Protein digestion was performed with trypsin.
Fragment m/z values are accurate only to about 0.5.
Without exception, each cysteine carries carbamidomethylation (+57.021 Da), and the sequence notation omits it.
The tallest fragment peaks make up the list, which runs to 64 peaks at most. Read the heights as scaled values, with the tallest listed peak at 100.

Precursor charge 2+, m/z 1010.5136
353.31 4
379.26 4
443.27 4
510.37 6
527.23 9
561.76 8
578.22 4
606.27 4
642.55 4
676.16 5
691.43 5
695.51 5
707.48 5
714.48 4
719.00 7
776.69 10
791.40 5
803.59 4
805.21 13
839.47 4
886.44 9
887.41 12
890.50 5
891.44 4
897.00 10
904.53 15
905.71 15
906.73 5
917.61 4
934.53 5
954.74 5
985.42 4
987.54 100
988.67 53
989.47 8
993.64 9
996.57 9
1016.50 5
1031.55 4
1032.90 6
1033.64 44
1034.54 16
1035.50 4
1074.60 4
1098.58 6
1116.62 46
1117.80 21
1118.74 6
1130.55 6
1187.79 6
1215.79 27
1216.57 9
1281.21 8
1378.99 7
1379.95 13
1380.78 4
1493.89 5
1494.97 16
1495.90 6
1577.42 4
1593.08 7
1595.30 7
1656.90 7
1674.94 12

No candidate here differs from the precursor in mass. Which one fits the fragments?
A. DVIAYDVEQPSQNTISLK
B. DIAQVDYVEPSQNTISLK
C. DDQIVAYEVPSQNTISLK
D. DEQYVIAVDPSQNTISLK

The peptide is DIAQVDYVEPSQNTISLK (B). b and y ions matched in the spectrum: 8 for A, 15 for B, 11 for C and 6 for D.

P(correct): 0.99
Interpreted peaks:
803.59  y7
890.50  y8
987.54  y9
1116.62  y10
1215.79  y11
1378.99  y12
1493.89  y13
1593.08  y14
527.23  b5
642.55  b6
805.21  b7
904.53  b8
1033.64  b9
1130.55  b10
443.27  y4-NH3
1098.58  y10-H2O
510.37  b5-NH3
886.44  b8-H2O
887.41  b8-NH3
1016.50  b9-NH3
1656.90  b15-NH3
988.67  y9 iso1
1034.54  b9 iso1
1117.80  y10 iso1